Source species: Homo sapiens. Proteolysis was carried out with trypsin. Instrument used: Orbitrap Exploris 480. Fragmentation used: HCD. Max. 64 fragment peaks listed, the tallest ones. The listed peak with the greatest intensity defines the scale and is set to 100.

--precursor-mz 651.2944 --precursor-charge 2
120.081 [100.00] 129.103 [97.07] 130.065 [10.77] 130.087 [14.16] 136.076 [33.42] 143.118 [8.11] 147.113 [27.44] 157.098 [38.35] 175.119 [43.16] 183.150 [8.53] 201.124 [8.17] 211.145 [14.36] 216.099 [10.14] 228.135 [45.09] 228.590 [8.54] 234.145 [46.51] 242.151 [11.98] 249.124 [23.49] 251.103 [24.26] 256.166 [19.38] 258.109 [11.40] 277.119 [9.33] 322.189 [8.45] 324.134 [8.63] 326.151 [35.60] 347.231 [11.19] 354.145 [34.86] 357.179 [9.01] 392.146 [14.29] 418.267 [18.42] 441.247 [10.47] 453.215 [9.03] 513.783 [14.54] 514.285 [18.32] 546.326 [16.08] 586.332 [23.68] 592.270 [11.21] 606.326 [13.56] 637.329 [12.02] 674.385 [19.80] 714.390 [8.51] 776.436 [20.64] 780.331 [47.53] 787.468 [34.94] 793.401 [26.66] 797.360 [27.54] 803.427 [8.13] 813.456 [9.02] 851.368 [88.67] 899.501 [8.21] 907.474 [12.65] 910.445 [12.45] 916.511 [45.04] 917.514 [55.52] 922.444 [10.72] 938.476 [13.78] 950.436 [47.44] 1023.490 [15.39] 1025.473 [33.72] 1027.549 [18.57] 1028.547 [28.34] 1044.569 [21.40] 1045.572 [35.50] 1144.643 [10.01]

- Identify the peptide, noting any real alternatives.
  DYTEGWVEFR (99%)

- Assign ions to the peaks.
  m/z 120.081: immonium F
m/z 136.076: immonium Y
m/z 175.119: y1
m/z 251.103: a2
m/z 322.189: y2
m/z 453.215: y7-NH3 2+
m/z 793.401: y6
m/z 922.444: y7
m/z 1023.490: y8
Likely co-fragmented peptide: GVVQELQQAISK (2+, m/z 650.37): y1 147.113, b2 157.098, y2 234.145, b3 256.166, y3 347.231, y4 418.267, y5 546.326, y6 674.385, y7 787.468, y8 916.511, y9 1044.569